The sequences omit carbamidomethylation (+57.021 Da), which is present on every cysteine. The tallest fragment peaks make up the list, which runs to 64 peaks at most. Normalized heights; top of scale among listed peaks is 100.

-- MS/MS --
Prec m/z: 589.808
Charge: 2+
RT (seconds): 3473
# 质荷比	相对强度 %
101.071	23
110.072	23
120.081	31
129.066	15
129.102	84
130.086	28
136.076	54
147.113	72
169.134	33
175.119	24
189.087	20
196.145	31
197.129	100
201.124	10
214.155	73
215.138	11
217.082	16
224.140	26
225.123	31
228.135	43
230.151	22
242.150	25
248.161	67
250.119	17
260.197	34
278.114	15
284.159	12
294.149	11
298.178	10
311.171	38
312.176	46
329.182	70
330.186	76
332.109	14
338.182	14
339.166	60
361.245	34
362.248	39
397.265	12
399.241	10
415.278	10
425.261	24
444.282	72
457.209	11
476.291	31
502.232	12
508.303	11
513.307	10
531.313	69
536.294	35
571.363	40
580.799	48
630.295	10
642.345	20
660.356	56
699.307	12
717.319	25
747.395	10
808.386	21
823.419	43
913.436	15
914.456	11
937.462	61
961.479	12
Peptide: QLNYESPVTK
Chance of being right: 50%
Lower-ranked matches: QINYESPVTK (prob. 50%)
Neutral mass: 1177.601 Da
Explained peaks for the first candidate: {"PV internal": 197.13, "y(1)-H2O": 129.10, "a(2)": 214.16, "y(1)": 147.11, "y(4)": 444.28, "y(5)": 531.31, "y(2)": 248.16, "y(8)": 937.46, "b(3)-NH3": 339.17, "y(6)": 660.36, "imm. Y": 136.08, "parent-H2O++": 580.80, "y(7)": 823.42, "LN internal": 228.14, "PV-CO internal": 169.13, "b(2)-NH3": 225.12, "y(1)-NH3": 130.09, "b(2)-H2O": 224.14, "b(2)": 242.15, "b(6)-H2O": 717.32, "a(1)": 101.07, "y(2)-H2O": 230.15, "y(6)-H2O": 642.35, "ES-CO internal": 189.09, "NY-CO internal": 250.12, "ES internal": 217.08, "b(8)-H2O": 913.44, "NY internal": 278.11, "b(3)-H2O": 338.18, "b(4)-NH3": 502.23, "SPV internal": 284.16, "VT internal": 201.12, "b(5)-H2O": 630.30, "y(5)-H2O": 513.31, "PVT internal": 298.18}

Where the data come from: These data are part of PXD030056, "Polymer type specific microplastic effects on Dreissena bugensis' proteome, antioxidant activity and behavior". organism=Dreissena rostriformis bugensis. Sample conditions: material: digestive gland. For digestion, trypsin was used. Data acquired on Q Exactive HF-X.